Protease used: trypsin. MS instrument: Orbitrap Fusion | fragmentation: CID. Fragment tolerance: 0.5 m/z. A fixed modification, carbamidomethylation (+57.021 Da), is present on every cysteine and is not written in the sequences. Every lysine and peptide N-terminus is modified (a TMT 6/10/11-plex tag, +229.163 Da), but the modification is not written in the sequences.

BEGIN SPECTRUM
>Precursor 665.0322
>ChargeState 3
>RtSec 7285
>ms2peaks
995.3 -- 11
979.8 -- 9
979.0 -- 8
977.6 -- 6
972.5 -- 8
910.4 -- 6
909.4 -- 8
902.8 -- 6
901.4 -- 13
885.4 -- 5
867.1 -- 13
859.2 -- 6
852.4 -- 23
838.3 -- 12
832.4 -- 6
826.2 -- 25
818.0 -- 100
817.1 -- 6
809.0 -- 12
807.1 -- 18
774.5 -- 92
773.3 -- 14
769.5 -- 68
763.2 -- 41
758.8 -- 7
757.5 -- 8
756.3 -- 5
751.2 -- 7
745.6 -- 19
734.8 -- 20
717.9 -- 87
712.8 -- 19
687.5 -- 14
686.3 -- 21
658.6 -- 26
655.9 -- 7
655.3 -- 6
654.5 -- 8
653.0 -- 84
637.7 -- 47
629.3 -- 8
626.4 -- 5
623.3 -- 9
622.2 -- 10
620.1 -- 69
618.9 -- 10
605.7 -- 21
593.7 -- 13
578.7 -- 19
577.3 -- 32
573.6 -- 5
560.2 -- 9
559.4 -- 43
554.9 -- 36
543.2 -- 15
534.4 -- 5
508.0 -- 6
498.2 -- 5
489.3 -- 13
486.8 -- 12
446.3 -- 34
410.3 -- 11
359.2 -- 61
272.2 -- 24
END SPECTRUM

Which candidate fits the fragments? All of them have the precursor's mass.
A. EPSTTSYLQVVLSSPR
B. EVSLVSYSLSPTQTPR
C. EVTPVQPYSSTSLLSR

A fits best.

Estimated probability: 99%
Fragment ions:
ion	m/z
y_2	272.2
y_3	359.2
y_4	446.3
b_3	543.2
b_8++	554.9
y_5	559.4
y_5 13C	560.2
b_9++	618.9
b_4-H2O	626.4
y_6	658.6
b_11++	717.9
y_7	757.5
y_14++	769.5
b_12++	774.5
b_13-H2O++ or y_15-H2O++	809.0
y_15++ or b_13++	818.0
b_6	832.4
b_14-H2O++	852.4
b_7-H2O	977.6